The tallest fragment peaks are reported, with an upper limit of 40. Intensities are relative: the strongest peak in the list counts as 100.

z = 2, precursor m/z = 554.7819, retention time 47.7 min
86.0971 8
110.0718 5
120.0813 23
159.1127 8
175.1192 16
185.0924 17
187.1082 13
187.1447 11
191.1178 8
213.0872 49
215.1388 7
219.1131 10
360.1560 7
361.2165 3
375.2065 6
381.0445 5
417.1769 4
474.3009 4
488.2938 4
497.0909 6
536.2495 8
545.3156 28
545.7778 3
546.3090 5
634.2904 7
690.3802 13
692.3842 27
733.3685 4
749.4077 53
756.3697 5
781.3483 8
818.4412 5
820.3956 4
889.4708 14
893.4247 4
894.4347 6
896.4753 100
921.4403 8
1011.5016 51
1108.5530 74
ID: PDFGFGGQKR
Reliability: 99%
Chemical formula: C50H73N15O14; Mass error: +2.8 ppm; Species: Homo sapiens; Observed mass: 1107.549 Da; Order not fixed by the main ion series: G7-K9
Peak annotations: y1 = 175.1192, y4 = 488.2938, y5 = 545.3156, y6 = 692.3842, y7 = 749.4077, y7++ = 375.2065, y8 = 896.4753, y9 = 1011.5016, b2 = 213.0872, b3 = 360.1560, b4 = 417.1769, a2 = 185.0924, p-H2O++ = 545.7778, p = 1108.5530, Imm-F = 120.0813

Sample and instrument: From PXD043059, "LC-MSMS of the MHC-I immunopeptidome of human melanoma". The specimen is from Homo sapiens. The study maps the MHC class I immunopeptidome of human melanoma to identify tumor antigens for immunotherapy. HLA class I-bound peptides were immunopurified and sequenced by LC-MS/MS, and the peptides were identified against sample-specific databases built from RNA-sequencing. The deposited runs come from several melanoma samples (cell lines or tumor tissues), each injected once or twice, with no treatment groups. Conditions of this sample: extract: MHC class I immunoprecipitated peptides. No protease step here; the peptides were measured undigested. Data were collected on orbitrap.